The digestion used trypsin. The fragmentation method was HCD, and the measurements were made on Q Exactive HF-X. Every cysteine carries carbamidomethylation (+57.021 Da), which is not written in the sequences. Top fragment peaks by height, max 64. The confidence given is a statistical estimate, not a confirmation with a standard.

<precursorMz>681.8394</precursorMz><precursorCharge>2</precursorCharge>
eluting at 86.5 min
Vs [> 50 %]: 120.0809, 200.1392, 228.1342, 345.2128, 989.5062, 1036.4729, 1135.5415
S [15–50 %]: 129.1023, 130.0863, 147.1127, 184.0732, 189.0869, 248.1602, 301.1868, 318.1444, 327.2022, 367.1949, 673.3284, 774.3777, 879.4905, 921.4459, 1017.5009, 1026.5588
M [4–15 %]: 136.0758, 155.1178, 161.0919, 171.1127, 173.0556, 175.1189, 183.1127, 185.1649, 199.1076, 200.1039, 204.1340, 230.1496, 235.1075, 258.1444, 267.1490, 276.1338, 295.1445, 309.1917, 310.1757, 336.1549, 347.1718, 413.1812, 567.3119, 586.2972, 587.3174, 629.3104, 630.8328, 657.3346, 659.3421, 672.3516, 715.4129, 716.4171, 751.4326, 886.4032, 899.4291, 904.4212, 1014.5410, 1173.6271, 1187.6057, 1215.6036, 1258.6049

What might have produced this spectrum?
NLVDFTSFYTR (99%)

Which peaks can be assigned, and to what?
200.1392 a2 | 1036.4729 y8 | 120.0809 imm. F | 1135.5415 y9 | 228.1342 b2 | 921.4459 y7 | 327.2022 b3 | 774.3777 y6 | 318.1444 int(FTS-H2O) | 673.3284 y5 | 189.0869 int(TS) | 904.4212 y7-NH3 | 161.0919 int(TS-CO) | 336.1549 int(FTS) | 136.0758 imm. Y | 175.1189 y1 | 586.2972 y4 | 309.1917 b3-H2O | 310.1757 b3-NH3 | 235.1075 int(SF)

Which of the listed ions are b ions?
b2 and b3.

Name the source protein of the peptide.
Peptide hydrolase (A0A0F7SIQ9), residues 142 to 152.

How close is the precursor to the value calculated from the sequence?
The m/z calculates to 681.8381, so the error is +2.0 ppm.

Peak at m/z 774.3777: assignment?
The peak at m/z 774.3777 comes from y6, that is, the last 6 residues (TSFYTR), charge 1+.